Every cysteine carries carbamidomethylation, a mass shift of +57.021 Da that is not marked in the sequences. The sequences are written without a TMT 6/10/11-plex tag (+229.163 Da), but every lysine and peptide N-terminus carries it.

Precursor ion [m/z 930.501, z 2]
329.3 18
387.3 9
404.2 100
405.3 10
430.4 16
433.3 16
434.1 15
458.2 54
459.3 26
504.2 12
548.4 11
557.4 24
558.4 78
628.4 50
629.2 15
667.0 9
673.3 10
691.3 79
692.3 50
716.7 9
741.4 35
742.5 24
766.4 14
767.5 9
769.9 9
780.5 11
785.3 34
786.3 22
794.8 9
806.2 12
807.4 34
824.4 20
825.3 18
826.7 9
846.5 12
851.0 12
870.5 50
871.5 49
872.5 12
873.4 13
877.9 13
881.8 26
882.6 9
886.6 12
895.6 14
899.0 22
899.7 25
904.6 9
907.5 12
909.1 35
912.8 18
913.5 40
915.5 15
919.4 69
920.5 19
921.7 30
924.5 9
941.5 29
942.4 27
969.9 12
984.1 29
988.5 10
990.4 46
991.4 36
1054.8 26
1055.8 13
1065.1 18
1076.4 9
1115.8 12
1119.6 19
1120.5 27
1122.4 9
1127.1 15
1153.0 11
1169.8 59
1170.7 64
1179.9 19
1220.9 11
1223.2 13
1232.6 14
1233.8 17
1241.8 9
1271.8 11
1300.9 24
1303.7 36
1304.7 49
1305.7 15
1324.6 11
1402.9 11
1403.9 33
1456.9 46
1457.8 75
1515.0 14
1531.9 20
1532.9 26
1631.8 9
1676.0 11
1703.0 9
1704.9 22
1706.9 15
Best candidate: VEVALEALDTADAGTR - 99%
Mods: only the fixed ones | Monoisotopic mass: 1858.9839 Da | Protein's organism: Paratrimastix pyriformis
Interpreted peaks: 329.3 (b1), 404.2 (y4), 405.3 (y4 iso1), 430.4 (a2), 458.2 (b2), 557.4 (b3), 628.4 (b4), 629.2 (b4 iso1), 673.3 (y7-H2O), 691.3 (y7), 741.4 (b5), 766.4 (y15(2+)), 806.2 (y8), 870.5 (b6), 919.4 (y9), 920.5 (y9 iso1), 921.7 (parent-H2O(2+)), 941.5 (b7), 990.4 (y10), 991.4 (y10 iso1), 1054.8 (b8), 1055.8 (b8 iso1), 1119.6 (y11), 1169.8 (b9), 1232.6 (y12), 1303.7 (y13), 1402.9 (y14), 1456.9 (b12), 1531.9 (y15)

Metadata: This sample is of Paratrimastix pyriformis origin. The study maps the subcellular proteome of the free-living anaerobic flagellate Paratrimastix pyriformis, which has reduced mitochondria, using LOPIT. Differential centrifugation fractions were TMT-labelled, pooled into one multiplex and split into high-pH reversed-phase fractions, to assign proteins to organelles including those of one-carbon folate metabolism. The sample: material: cells; tmt channels: differential centrifugation subcellular fractions (LOPIT). Digested with trypsin. Spectra from Orbitrap Fusion, fragmentation method CID. Fragment m/z values are accurate only to about 0.5.